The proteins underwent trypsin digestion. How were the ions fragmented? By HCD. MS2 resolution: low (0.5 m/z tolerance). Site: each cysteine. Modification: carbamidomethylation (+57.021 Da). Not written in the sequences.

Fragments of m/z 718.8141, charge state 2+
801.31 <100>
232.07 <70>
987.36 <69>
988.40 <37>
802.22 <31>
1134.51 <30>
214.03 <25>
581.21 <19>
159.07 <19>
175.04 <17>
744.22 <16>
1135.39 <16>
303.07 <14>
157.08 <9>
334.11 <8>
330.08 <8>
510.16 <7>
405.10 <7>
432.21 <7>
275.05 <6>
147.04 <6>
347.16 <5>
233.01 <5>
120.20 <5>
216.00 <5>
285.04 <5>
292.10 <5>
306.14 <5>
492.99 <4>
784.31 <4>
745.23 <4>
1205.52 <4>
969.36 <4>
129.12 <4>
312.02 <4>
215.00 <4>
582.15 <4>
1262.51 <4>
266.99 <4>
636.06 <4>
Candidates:
- SSGAFWGYAYDGR	near certain, 98%
Modified residues: none | Elemental formula: C66H85N17O20 | Theoretical neutral mass: 1435.6157 Da | Precursor mass error: -1.4 ppm | Matched intensity: 89% | Bond coverage: 7 of 12 | Residues the ladder does not order: S1-A4, D11-R13
Peak assignments:
  347.16 y3
  510.16 y4
  581.21 y5
  744.22 y6
  801.31 y7
  987.36 y8
  1134.51 y9
  303.07 b4
  330.08 y3-17
  784.31 y7-17
  969.36 y8-18
  285.04 b4-18
  432.21 b5-18
  147.04 a2
  275.05 a4
  157.08 y1-18 or b2-18
  175.04 b2 or y1
  214.03 b3-18 or y2-18
  232.07 y2 or b3
  120.20 immonium F
  159.07 immonium W
  582.15 y5 M+1
  745.23 y6 M+1
  802.22 y7 M+1
  988.40 y8 M+1
  1135.39 y9 M+1